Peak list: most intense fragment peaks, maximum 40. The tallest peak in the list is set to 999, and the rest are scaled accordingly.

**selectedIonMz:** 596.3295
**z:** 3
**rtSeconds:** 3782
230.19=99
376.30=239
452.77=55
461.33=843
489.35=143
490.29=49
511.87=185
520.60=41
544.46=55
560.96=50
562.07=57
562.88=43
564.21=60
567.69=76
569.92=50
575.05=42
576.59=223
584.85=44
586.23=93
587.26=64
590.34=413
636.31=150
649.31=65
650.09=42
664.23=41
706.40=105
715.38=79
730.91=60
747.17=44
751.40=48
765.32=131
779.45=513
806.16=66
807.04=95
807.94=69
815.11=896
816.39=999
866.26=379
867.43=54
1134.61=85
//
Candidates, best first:
* [+229.1629]-PYSSSDREFLK[+229.1629] | confident, 99%
PTMs: a TMT 6/10/11-plex tag on the N-terminus and a TMT 6/10/11-plex tag on K11; Chemical formula: C75[13C]8H129N17[15N]2O24; Monoisotopic mass: 1785.9667 Da; Precursor error: -0.0 ppm; Intensity explained: 45%; Backbone bonds with an ion: 9 of 10; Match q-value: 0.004; Stretches of unproven order: none
Labelled peaks: 376.30 y1+ or b5++; 461.33 y5++; 489.35 y2+; 511.87 b7++; 576.59 b8++; 590.34 precursor-H2O+++; 636.31 y3+; 649.31 y9++; 664.23 b4+; 706.40 b10++; 730.91 y10++; 751.40 b5+; 765.32 y4+; 866.26 b6+; 867.43 b6+ M+1

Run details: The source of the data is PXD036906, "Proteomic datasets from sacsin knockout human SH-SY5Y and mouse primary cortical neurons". Sample organism: Mus musculus. Protein digestion was performed with trypsin. Note that fragmentation was by CID. Fragments were measured at unit resolution, so match them within 0.5 m/z.